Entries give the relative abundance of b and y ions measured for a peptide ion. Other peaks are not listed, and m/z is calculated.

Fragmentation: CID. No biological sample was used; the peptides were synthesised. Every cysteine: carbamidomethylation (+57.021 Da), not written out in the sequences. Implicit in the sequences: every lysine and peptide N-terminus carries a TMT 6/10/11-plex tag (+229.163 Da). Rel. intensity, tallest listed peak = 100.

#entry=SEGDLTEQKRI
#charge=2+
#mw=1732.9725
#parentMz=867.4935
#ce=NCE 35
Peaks
	317.20 5 (b1+)
	446.24 17 (b2+)
	451.78 1 (y5++)
	502.31 12 (y6++)
	503.27 3 (b3+)
	558.85 36 (y7++)
	616.36 3 (y8++)
	618.29 100 (b4+)
	644.87 19 (y9++)
	645.46 27 (y3+)
	709.40 2 (y10++)
	723.90 5 (b9++)
	731.38 9 (b5+)
	773.52 34 (y4+)
	801.95 72 (b10++)
	832.42 5 (b6+)
	902.56 5 (y5+)
	961.47 27 (b7+)
	1003.61 15 (y6+)
	1089.53 4 (b8+)
	1116.69 75 (y7+)
	1231.72 2 (y8+)
	1288.74 17 (y9+)
	1417.78 4 (y10+)
	1446.78 3 (b9+)

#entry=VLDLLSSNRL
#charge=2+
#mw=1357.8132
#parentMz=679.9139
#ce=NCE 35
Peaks
	329.24 12 (b1+)
	402.25 2 (y3+)
	442.32 8 (b2+)
	459.26 2 (y8++)
	489.28 3 (y4+)
	515.80 2 (y9++)
	557.35 100 (b3+)
	576.31 9 (y5+)
	614.37 54 (b9++)
	670.43 34 (b4+)
	689.39 11 (y6+)
	783.52 16 (b5+)
	802.48 74 (y7+)
	870.55 7 (b6+)
	917.51 13 (y8+)
	957.58 2 (b7+)
	1030.59 20 (y9+)
	1071.62 2 (b8+)

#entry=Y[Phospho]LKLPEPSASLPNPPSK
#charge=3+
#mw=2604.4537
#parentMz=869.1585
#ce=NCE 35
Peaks
	280.68 1 (y3++)
	329.21 13 (y4++)
	376.28 48 (y1+)
	386.23 2 (y5++)
	434.76 5 (y6++)
	463.31 4 (y2+)
	472.27 4 (b3++)
	473.20 8 (b1+)
	491.30 8 (y7++)
	528.82 15 (b4++)
	560.36 14 (y3+)
	570.33 3 (y9++)
	577.34 3 (b5++)
	586.28 2 (b2+)
	613.85 2 (y10++)
	641.86 62 (b6++)
	657.41 100 (y4+)
	662.38 7 (y11++)
	690.39 12 (b7++)
	726.90 4 (y12++)
	733.91 6 (b8++)
	769.43 14 (b9++)
	771.46 22 (y5+)
	775.42 11 (y13++)
	812.94 15 (b10++)
	831.97 11 (y14++)
	918.01 17 (b12++)
	943.54 7 (b3+)
	975.03 31 (b13++)
	981.59 7 (y7+)
	1010.60 2 (y15++)
	1023.56 3 (b14++)
	1056.63 15 (b4+)
	1067.14 11 (y16++)
	1068.63 7 (y8+)
	1072.08 1 (b15++)
	1115.60 5 (b16++)
	1139.66 4 (y9+)
	1153.68 2 (b5+)
	1226.69 9 (y10+)
	1282.72 6 (b6+)
	1323.75 8 (y11+)
	1379.77 3 (b7+)
	1549.84 4 (y13+)
	1737.96 3 (b11+)

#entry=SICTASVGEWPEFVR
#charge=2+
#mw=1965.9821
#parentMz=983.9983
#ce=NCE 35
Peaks
	317.20 12 (b1+)
	421.26 15 (y3+)
	430.29 15 (b2+)
	550.30 2 (y4+)
	559.79 1 (y9++)
	590.32 16 (b3+)
	647.35 43 (y5+)
	691.36 20 (b4+)
	762.40 31 (b5+)
	825.90 1 (y14++)
	833.43 100 (y6+)
	849.43 41 (b6+)
	948.50 29 (b7+)
	962.47 25 (y7+)
	1005.52 18 (b8+)
	1019.49 58 (y8+)
	1118.56 20 (y9+)
	1134.57 83 (b9+)
	1205.59 36 (y10+)
	1276.63 31 (y11+)
	1320.65 40 (b10+)
	1377.68 22 (y12+)
	1537.71 31 (y13+)
	1546.74 7 (b12+)
	1650.79 13 (y14+)
	1693.81 4 (b13+)
	1792.88 9 (b14+)

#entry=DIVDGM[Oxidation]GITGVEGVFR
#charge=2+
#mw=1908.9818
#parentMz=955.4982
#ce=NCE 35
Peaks
	322.19 2 (y2+)
	345.20 12 (b1+)
	458.28 12 (b2+)
	478.28 13 (y4+)
	557.35 12 (b3+)
	607.32 4 (y5+)
	672.38 100 (b4+)
	729.40 4 (b5+)
	763.41 7 (y7+)
	864.46 9 (y8+)
	876.43 5 (b6+)
	933.45 7 (b7+)
	977.54 2 (y9+)
	1034.56 6 (y10+)
	1046.54 5 (b8+)
	1147.59 3 (b9+)
	1181.60 1 (y11+)
	1204.61 2 (b10+)
	1238.62 40 (y12+)
	1303.68 2 (b11+)
	1353.65 5 (y13+)
	1432.72 5 (b12+)
	1452.72 3 (y14+)
	1565.80 2 (y15+)
	1588.81 1 (b14+)
	1735.88 1 (b15+)

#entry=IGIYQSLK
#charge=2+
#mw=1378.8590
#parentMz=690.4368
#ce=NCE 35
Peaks
	343.25 67 (b1+)
	376.28 58 (y1+)
	400.28 19 (b2+)
	489.36 15 (y2+)
	490.80 37 (y6++)
	513.36 49 (b3+)
	576.39 40 (y3+)
	676.42 19 (b4+)
	704.45 18 (y4+)
	804.48 19 (b5+)
	867.51 62 (y5+)
	891.51 17 (b6+)
	980.60 9 (y6+)
	1004.60 15 (b7+)
	1037.62 100 (y7+)

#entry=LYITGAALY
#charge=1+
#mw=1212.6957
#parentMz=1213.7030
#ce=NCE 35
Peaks
	343.25 3 (b1+)
	506.32 26 (b2+)
	619.40 31 (b3+)
	720.45 27 (b4+)
	777.47 33 (b5+)
	848.51 82 (b6+)
	871.46 1 (y8+)
	919.55 100 (b7+)
	1032.63 93 (b8+)

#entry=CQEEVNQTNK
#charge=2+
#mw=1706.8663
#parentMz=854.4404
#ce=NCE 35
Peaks
	376.28 19 (y1+)
	390.20 25 (b1+)
	417.24 2 (y5++)
	490.32 30 (y2+)
	518.26 20 (b2+)
	591.37 38 (y3+)
	595.81 2 (y8++)
	647.30 40 (b3+)
	719.42 20 (y4+)
	776.34 100 (b4+)
	833.47 96 (y5+)
	875.41 41 (b5+)
	932.54 53 (y6+)
	989.46 29 (b6+)
	1061.58 43 (y7+)
	1117.51 29 (b7+)
	1190.62 28 (y8+)
	1218.56 16 (b8+)
	1318.68 21 (y9+)
	1332.61 23 (b9+)

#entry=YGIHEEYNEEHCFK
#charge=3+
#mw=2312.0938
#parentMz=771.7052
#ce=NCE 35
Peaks
	376.28 24 (y1+)
	393.23 5 (b1+)
	410.72 24 (y4++)
	415.22 5 (b5++)
	450.26 10 (b2+)
	479.75 19 (b6++)
	523.34 48 (y2+)
	539.76 5 (y6++)
	561.28 10 (b7++)
	563.34 14 (b3+)
	596.78 5 (y7++)
	618.30 19 (b8++)
	678.32 24 (y8++)
	682.82 14 (b9++)
	683.37 100 (y3+)
	700.40 14 (b4+)
	742.84 10 (y9++)
	747.34 43 (b10++)
	807.36 14 (y10++)
	815.87 52 (b11++)
	820.43 38 (y4+)
	829.44 19 (b5+)
	875.89 14 (y11++)
	895.89 19 (b12++)
	932.43 5 (y12++)
	949.48 14 (y5+)
	958.48 24 (b6+)
	960.94 14 (y13++)
	969.42 10 (b13++)
	1078.52 52 (y6+)
	1121.55 10 (b7+)
	1192.56 5 (y7+)
	1235.59 10 (b8+)
	1364.63 10 (b9+)
	1493.67 14 (b10+)

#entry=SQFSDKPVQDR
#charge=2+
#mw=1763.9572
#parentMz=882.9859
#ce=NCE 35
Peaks
	317.20 2 (b1+)
	445.26 4 (b2+)
	486.30 13 (y6++)
	517.27 1 (y4+)
	576.33 2 (b6++)
	592.33 4 (b3+)
	614.33 10 (y5+)
	660.86 1 (y9++)
	674.39 2 (b8++)
	679.36 3 (b4+)
	724.89 2 (y10++)
	738.42 3 (b9++)
	794.39 100 (b5+)
	795.93 49 (b10++)
	971.58 87 (y6+)
	1086.61 2 (y7+)
	1151.65 8 (b6+)
	1173.64 4 (y8+)
	1320.71 3 (y9+)
	1347.77 1 (b8+)
	1590.85 18 (b10+)